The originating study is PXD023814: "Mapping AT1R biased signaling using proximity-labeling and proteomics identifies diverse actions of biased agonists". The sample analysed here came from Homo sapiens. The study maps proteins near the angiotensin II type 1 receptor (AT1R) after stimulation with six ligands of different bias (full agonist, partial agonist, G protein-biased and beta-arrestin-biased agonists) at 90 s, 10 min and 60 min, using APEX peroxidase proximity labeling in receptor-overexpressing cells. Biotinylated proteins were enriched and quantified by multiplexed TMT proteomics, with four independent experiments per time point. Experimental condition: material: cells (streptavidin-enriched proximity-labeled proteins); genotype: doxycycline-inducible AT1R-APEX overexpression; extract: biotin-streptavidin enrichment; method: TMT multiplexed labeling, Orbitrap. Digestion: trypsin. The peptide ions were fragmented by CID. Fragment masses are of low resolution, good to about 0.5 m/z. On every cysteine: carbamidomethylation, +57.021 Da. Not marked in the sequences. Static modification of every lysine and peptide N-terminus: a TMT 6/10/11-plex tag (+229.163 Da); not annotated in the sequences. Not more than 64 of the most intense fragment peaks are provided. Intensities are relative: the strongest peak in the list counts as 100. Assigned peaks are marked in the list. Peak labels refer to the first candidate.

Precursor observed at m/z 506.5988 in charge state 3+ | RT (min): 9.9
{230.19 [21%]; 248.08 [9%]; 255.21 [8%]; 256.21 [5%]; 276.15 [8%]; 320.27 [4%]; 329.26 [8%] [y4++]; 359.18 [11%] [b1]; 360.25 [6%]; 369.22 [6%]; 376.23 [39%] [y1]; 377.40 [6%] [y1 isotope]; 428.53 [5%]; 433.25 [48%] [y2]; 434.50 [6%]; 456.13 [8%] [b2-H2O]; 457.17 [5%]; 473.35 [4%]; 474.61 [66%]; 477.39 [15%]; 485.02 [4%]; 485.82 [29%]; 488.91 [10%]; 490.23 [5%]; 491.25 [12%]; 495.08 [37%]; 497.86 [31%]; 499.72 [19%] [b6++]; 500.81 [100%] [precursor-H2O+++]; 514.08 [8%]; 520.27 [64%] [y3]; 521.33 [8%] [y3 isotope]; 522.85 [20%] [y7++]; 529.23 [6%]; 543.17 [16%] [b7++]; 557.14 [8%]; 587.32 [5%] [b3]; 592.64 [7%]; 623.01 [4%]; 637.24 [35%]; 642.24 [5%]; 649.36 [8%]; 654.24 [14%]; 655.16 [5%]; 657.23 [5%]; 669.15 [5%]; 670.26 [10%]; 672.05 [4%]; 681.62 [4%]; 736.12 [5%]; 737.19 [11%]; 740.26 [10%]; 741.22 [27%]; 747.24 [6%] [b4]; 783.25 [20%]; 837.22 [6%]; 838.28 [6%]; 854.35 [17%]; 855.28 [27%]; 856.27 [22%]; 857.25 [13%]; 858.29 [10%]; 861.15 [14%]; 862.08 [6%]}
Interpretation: EDLCNHSGK
Confidence: confident
Modifications: only the fixed ones
Calculated monoisotopic mass: 1516.7710 Da
Precursor mass error: +2.4 ppm
Bond coverage: 8 of 8
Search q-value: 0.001
Protein: Ras GTPase-activating protein 2 (RASA2, Q15283)
Position in protein: 126-134
Taxon: Homo sapiens
Measured neutral mass: 1516.775 Da
Order not shown by the fragments: none